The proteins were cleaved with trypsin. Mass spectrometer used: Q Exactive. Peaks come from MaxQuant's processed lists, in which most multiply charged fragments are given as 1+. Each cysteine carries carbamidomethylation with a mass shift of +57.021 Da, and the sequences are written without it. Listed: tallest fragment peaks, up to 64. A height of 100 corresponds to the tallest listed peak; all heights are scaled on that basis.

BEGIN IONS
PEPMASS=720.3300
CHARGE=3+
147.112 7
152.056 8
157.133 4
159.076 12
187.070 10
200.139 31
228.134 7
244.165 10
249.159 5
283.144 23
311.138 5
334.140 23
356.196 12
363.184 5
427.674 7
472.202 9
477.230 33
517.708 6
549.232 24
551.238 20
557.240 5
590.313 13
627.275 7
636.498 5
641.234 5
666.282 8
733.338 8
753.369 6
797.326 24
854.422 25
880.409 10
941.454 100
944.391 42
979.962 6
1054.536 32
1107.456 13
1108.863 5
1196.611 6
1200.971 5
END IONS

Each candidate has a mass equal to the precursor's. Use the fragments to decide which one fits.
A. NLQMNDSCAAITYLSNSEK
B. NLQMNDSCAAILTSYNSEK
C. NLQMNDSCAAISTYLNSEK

C, NLQMNDSCAAISTYLNSEK. Matches (b and y ions) = 8 for A, 8 for B and 11 for C.

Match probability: 99%
Fragment matches:
147.112 → y1
363.184 → y3
477.230 → y4
590.313 → y5
753.369 → y6
854.422 → y7
941.454 → y8
1054.536 → y9
1196.611 → y11
228.134 → b2
356.196 → b3
200.139 → a2